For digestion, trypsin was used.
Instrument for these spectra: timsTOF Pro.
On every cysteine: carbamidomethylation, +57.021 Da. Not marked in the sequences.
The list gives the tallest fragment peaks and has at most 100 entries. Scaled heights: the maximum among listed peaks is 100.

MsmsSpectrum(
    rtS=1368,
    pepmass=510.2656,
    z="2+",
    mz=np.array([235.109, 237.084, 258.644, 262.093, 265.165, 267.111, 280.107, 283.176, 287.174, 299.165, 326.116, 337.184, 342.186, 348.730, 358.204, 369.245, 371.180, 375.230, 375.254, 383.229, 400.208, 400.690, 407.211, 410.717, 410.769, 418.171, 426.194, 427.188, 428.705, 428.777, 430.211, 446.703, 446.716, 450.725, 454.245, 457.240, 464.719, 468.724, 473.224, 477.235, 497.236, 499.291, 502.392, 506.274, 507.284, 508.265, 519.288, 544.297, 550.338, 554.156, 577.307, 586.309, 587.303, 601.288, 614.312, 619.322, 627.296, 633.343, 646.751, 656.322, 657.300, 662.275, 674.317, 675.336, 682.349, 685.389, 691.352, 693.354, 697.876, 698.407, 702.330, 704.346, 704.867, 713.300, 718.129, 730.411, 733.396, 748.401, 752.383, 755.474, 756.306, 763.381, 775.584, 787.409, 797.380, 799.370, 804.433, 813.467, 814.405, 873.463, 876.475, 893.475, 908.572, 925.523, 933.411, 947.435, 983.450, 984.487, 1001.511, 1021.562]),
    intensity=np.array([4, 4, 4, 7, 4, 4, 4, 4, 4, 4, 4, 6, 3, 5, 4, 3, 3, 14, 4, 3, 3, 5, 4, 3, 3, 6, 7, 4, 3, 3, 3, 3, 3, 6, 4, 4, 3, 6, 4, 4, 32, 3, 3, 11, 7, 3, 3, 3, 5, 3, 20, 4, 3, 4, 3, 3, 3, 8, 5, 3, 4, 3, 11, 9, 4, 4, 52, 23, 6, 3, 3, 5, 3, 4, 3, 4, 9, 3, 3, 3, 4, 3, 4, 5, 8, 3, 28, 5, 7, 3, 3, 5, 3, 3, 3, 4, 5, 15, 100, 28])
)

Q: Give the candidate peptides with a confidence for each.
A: QSINAMTVR (near certain, 99%)

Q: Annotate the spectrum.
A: 358.204: y3-NH3 | 375.230: y3 | 418.171: internal NAMT | 426.194: b4-NH3 | 430.211: internal INAM | 497.236: b5-NH3 | 506.274: y4 | 577.307: y5 | 627.296: b6-H2O | 674.317: y6-NH3 | 691.352: y6 | 787.409: y7-NH3 | 804.433: y7 | 873.463: y8-H2O

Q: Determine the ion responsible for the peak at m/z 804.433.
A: You are looking at y7 at m/z 804.433, which corresponds to the last 7 residues (INAMTVR), charge 1+.

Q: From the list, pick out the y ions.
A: y3, y4, y5, y6 and y7.